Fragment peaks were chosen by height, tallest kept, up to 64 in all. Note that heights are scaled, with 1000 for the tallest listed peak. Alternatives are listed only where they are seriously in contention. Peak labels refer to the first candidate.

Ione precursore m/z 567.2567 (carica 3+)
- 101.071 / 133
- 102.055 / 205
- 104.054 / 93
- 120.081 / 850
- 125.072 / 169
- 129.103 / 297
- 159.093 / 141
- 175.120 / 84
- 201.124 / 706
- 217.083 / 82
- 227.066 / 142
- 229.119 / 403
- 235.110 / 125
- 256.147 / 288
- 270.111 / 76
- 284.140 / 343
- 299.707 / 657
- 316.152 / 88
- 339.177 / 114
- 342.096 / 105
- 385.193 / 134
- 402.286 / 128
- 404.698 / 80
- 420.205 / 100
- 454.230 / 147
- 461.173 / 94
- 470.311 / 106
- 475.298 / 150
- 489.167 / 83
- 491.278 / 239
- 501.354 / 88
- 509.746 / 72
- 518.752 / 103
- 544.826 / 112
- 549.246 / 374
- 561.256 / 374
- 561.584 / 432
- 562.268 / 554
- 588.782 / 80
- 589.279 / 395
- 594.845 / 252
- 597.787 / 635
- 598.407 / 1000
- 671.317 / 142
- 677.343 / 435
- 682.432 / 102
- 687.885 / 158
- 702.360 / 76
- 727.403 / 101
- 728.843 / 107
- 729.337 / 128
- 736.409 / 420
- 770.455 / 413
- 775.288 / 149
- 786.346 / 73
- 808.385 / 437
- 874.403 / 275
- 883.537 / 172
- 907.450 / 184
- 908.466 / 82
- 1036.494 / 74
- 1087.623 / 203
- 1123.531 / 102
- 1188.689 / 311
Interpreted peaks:
175.120: y1
420.205: y3
549.246: y4
677.343: y5
339.177: y5++
808.385: y6
404.698: y6++
907.450: y7
454.230: y7++
1036.494: y8
518.752: y8++
1123.531: y9
562.268: y9++
597.787: y10++
671.317: y11++
728.843: y12++
786.346: y13++
509.746: y8-H2O++
588.782: y10-H2O++
589.279: y10-NH3++
227.066: b2-NH3
342.096: b3-NH3
489.167: b4-NH3
775.288: b7-H2O
101.071: a1
561.256: prec-H2O+++
561.584: prec-NH3+++
217.083: internal SE
316.152: internal SEV
102.055: immonium E
104.054: immonium M
120.081: immonium F
Suggested sequence: QDDFASEVMKEMNR
Match confidence: 99%
Formula: C69H110N20O26S2; Error: +8.3 ppm; Intensity explained: 47%; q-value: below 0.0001; Protein match: Elongation factor Ts (tsf, A0A8S0WQD7); Position in protein: 204-217; Order not shown by the fragments: M12-N13
Looks chimeric with: VEPWTGFLGDPVVRK, charge 3, m/z 567.31; its peaks: b2 229.119, y3 402.286, y4 501.354, y5 598.407, y7 770.455, y8 883.537

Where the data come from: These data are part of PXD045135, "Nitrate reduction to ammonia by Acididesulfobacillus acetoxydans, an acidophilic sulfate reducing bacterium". Species of origin: Acididesulfobacillus acetoxydans. Conditions of this sample: strain: DSM 29876; material: cells; medium: anoxic basal medium with glycerol and yeast extract; time: mid-exponential phase; treatment: sulfate as electron acceptor (20 mM sulfate). The digestion used trypsin. Fragmentation by HCD; spectra measured on Orbitrap Exploris 480.